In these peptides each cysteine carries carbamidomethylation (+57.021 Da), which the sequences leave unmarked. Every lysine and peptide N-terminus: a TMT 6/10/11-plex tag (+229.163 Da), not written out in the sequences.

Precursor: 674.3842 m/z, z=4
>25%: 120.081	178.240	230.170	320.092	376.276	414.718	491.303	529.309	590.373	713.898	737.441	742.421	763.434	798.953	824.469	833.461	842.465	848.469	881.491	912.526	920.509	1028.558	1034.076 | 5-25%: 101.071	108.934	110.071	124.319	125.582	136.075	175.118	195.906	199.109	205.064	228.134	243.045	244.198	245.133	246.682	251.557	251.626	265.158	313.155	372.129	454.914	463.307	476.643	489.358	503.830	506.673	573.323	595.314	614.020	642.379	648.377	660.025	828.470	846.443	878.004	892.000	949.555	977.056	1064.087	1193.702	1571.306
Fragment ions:
- 175.12: y1+
- 529.31: y5+
- 265.16: y5++
- 742.42: y7+
- 912.53: y9+
- 713.90: b12++
- 763.43: b13++
- 798.95: b14++
- 842.47: b15++
- 892.00: b16++
- 920.51: b17++
- 977.06: b18++
- 1034.08: b19++
- 833.46: b15-H2O++
- 101.07: immonium Q
- 230.17: intact tag
Likeliest peptide: ESLSGQAASRPLVASVGLNVPASVR
Certainty: 0.90
Competing matches: none
PTMs: only the fixed ones | Mass error: +1.8 ppm | Intensity explained: 38% | Cleavages seen: 10 of 24 | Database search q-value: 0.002

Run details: Sample from Felis catus. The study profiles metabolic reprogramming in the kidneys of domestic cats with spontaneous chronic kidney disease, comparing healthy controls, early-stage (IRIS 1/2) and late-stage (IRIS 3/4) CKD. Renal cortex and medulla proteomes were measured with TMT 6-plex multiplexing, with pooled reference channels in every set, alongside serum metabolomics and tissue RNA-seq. Enzymatic digestion was performed using trypsin. Acquired on Orbitrap Fusion Lumos.